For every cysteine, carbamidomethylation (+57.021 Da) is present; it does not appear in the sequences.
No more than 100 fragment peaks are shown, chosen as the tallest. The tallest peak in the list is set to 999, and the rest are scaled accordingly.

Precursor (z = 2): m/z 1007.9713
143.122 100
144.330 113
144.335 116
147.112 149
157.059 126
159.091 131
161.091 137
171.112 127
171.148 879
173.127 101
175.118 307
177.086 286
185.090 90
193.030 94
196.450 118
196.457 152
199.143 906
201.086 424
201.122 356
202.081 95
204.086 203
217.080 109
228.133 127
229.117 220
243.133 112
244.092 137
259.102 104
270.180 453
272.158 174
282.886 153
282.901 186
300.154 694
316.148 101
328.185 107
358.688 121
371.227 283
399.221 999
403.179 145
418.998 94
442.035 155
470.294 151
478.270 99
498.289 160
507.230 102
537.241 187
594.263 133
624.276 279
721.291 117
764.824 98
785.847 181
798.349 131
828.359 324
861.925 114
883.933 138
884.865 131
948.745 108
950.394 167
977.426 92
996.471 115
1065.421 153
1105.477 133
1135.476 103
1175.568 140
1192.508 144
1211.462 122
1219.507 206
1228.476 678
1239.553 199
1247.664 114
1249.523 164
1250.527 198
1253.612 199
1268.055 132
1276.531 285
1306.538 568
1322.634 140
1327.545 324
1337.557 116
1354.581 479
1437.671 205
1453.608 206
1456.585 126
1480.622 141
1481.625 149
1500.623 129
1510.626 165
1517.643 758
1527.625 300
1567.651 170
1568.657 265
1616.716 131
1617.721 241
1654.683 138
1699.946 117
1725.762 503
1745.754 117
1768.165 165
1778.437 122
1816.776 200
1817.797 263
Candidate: VVAEVYDQDRFNSSDLSA - 99%
Mods: none
Elemental formula: C86H131N23O33
Monoisotopic mass: 2013.9280 Da
Mass error: +0.0 ppm
Explained intensity: 39%
Backbone bonds with an ion: 11 of 17
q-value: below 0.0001
Protein match: Poly-U binding splicing factor b (PUF60, A0A671XYB3)
Protein positions: 533-550
Stretches of unproven order: Q8-D9, N12-D15, S17-A18
Ions assigned: 399.221 b4, 199.143 b2, 171.148 a2, 1517.643 y13, 300.154 int. VAE, 1725.762 b15, 1354.581 y12, 270.180 b3, 177.086 y2, 371.227 a4, 1617.721 y14 13C, 1816.776 y16, 1239.553 y11, 272.158 y3-H2O, 498.289 b5, 470.294 a5, 403.179 int. SSDL, 1175.568 b10, 1322.634 b11, 1616.716 y14, 1500.623 y13-NH3, 1745.754 y15, 1337.557 y12-NH3, 996.471 y9, 316.148 int. SDL

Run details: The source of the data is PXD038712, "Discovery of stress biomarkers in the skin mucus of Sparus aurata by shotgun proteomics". Derived from Sparus aurata. Proteins were digested with trypsin. Recorded on Q Exactive.